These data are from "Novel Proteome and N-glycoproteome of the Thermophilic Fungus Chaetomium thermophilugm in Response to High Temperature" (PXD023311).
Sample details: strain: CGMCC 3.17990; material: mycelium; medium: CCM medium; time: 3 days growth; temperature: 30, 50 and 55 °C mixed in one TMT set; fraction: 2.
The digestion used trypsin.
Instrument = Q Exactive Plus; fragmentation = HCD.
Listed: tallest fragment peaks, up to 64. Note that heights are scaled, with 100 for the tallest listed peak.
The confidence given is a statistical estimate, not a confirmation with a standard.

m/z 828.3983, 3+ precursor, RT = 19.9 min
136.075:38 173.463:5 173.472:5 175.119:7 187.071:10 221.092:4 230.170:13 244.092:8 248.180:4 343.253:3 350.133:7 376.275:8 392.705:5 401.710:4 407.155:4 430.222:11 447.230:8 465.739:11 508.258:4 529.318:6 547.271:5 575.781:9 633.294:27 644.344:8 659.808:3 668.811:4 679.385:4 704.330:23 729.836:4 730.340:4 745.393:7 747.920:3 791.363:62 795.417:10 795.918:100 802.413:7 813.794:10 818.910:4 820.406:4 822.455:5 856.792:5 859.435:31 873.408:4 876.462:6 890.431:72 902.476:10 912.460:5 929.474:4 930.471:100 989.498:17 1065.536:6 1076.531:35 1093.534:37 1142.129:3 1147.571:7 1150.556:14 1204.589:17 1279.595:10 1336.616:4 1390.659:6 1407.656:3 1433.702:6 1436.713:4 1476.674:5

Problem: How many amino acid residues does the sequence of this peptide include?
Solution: Its length is 24 residues.

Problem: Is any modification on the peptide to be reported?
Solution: Yes, specifically a TMT 6/10/11-plex tag on the N-terminus.

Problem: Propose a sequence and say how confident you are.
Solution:
* [TMT6plex]-IADDTGGAYGEGASVVSAGENSAR [0.99]

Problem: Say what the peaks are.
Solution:
175.12  y1
447.23  y4
633.29  y6
704.33  y7
791.36  y8
890.43  y9
989.50  y10
1076.53  y11
1147.57  y12
1204.59  y13
1390.66  y15
343.25  b1
529.32  b3
644.34  b4
745.39  b5
802.41  b6
859.44  b7
930.47  b8
1093.53  b9
1150.56  b10
1279.60  b11
1336.62  b12
1407.66  b13
873.41  y9-NH3
912.46  b8-H2O
1476.67  b14-H2O
902.48  a8
1065.54  a9
187.07  internal AD
221.09  internal YG
244.09  internal EN
350.13  internal YGE
407.16  internal YGEG
136.08  imm. Y
230.17  whole tag

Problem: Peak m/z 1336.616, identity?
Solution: The identity of the m/z 1336.616 peak is b12: the first 12 residues (IADDTGGAYGEG), charge 1+.

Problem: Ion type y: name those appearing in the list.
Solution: y1, y4, y6, y7, y8, y9, y10, y11, y12, y13 and y15.

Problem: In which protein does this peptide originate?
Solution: Ubiquitin-protein ligase-like protein (CTHT_0054870, G0SBU9, Chaetomium thermophilum), residues 269 to 292.

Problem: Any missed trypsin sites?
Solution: No, none.